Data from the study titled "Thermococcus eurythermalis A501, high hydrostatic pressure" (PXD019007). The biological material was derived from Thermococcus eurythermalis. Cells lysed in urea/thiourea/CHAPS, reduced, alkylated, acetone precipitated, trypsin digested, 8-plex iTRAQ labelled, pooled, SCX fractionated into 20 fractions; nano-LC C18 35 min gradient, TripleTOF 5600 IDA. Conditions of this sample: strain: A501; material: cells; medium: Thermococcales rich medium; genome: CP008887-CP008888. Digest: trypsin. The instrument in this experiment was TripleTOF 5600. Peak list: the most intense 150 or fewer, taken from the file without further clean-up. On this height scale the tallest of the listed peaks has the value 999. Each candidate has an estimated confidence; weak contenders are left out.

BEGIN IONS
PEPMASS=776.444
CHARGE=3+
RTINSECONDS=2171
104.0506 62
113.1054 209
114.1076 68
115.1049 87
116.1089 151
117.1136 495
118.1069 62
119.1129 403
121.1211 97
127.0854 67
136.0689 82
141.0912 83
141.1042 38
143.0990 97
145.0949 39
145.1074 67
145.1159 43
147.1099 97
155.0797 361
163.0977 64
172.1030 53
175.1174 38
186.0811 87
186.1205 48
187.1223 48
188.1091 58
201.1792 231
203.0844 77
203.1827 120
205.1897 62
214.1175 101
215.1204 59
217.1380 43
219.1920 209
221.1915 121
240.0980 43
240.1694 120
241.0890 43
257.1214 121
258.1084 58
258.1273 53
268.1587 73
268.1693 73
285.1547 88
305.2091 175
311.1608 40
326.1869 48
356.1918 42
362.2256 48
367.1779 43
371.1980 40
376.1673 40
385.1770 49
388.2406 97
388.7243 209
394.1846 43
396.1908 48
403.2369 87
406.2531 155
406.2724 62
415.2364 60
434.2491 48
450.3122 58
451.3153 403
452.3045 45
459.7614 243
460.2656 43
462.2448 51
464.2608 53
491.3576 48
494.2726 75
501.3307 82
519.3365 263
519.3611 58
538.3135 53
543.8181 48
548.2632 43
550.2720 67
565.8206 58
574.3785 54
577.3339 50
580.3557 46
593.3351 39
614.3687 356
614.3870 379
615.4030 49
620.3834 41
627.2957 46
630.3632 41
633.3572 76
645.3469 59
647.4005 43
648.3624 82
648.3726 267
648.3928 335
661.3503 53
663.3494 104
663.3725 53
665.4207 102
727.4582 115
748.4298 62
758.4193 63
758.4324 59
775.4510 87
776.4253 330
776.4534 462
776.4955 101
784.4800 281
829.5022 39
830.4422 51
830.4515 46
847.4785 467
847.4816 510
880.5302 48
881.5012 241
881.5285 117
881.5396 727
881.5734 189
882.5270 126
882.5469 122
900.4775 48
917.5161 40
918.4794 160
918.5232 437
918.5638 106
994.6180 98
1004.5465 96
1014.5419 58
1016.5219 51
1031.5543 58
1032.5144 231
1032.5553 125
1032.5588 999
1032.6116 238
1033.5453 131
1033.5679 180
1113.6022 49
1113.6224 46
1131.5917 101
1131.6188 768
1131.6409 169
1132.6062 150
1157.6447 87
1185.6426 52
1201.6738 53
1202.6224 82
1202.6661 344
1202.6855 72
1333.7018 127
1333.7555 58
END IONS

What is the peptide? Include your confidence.
(+304.21)-TLEQAANVAMLPGIYK(+304.21) [near certain]

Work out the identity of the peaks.
y1 = 451.3153; y2 = 614.3870; y3 = 727.4582; y4 = 784.4800; y5 = 881.5396; y6 = 994.6180; b1 = 406.2531; b2 = 519.3365; b3 = 648.3928; b5 = 847.4816; b6 = 918.5232; b7 = 1032.5588; b8 = 1131.6409; b9 = 1202.6661; b10 = 1333.7018; b2-H2O = 501.3307; b3-H2O = 630.3632; b4-H2O = 758.4324; b5-NH3 = 830.4422; b7-H2O = 1014.5419; b8-H2O = 1113.6022; b9-NH3 = 1185.6426; a3 = 620.3834; internal AAN = 257.1214; internal ANV = 285.1547; internal AANV = 356.1918; internal VAML = 415.2364; imm M = 104.0506; whole tag = 305.2091; reporter = 113.1054; reporter = 114.1076; reporter = 115.1049; reporter = 116.1089; reporter = 117.1136; reporter = 118.1069; reporter = 119.1129; reporter = 121.1211; y5 iso1 = 882.5469; b7 iso1 = 1033.5679

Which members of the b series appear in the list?
b1, b2, b3, b5, b6, b7, b8, b9 and b10.

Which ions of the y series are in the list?
y1, y2, y3, y4, y5 and y6.

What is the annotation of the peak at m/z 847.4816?
m/z: 847.4816 | Ion: b5 | Description: the first 5 residues (TLEQA), charge 1+